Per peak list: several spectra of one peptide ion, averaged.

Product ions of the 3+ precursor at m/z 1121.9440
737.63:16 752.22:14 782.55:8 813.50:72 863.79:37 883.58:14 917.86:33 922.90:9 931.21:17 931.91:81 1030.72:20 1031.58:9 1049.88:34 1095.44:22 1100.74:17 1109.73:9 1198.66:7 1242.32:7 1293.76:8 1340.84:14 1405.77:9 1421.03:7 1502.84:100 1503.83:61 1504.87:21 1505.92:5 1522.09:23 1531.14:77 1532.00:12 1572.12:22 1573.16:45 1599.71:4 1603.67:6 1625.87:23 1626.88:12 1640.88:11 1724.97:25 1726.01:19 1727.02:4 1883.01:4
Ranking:
- [+304.2054]-K[+304.2054]YEPTIGVEVHPLDFFTNC[+57.0215]GK[+304.2054] | 90%
PTMs: an iTRAQ 8-plex tag on the N-terminus, an iTRAQ 8-plex tag on K1, carbamidomethylation on C19 and an iTRAQ 8-plex tag on K21
Formula: C133[13C]21H239N36[15N]3O42S
Calculated monoisotopic mass: 3362.8101 Da
Bond coverage: 9 of 20
Matched peaks:
| m/z | ion |
|---|---|
| 1502.84 | y10 |
| 931.91 | b11 2+ |
| 813.50 | b9 2+ |
| 1503.83 | y10 iso1 |
| 1724.97 | b10 |
| 1625.87 | b9 |
| 1030.72 | y6 |
| 1726.01 | b10 iso1 |
| 737.63 | b1 |
| 883.58 | y5 |
| 752.22 | y10 2+ |
| 1340.84 | b6 |
| 1626.88 | b9 iso1 |
| 1109.73 | b4-NH3 |
| 1405.77 | y9 |
| 1031.58 | y6 iso1 |
| 782.55 | y4 |

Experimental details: Derived from Arabidopsis thaliana. The peptide ions were fragmented by CID. Fragment masses are of low resolution, good to about 0.5 m/z.